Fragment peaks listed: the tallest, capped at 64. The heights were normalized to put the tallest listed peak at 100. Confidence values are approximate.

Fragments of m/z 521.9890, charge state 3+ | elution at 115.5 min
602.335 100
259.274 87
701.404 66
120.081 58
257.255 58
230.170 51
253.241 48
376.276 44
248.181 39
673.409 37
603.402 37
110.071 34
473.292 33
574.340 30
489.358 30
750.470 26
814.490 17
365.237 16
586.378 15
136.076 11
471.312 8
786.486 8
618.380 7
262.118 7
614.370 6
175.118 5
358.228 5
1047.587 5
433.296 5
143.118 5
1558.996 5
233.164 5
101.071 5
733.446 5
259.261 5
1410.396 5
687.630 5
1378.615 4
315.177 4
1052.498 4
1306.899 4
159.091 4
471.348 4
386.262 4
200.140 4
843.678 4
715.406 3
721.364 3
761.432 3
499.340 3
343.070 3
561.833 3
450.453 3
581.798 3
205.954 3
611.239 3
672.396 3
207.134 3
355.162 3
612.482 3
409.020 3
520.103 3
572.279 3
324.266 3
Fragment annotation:
376.276: y1 +K(+229.16)
489.358: y2 +L
603.402: y3 +N
750.470: y4 +F
602.335: b4
701.404: b5 +V
814.490: b6 +I
471.348: y2-H2O
586.378: y3-NH3
733.446: y4-NH3
574.340: a4
673.409: a5
120.081: F immonium
230.170: cleaved tag
Likeliest peptide: (+229.16)-ESGVVIFNLK(+229.16)
Chance of being right: 0.99
Modified residues: a TMT 6/10/11-plex tag on the N-terminus and a TMT 6/10/11-plex tag on K10 | Calculated mass: 1562.9438 Da | Precursor error: +0.9 ppm | Bonds covered: 6 of 9 | From protein: Collagen, type VI, alpha (MGAL_10B022863, A0A8B6H779) | Organism: Mytilus galloprovincialis | Order taken from the database: E1-V4

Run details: The sample analysed here came from Mytilus galloprovincialis. Conditions of this sample: run type: fraction series; material: gills; mixed conditions: control, solvent control (acetone) and TDCPP 10 µg/L at 7 and 28 days; extract: high pH reversed-phase peptide fraction; fraction: fraction 8. Proteins were subjected to digestion with trypsin. For these measurements the instrument was LTQ Orbitrap Elite.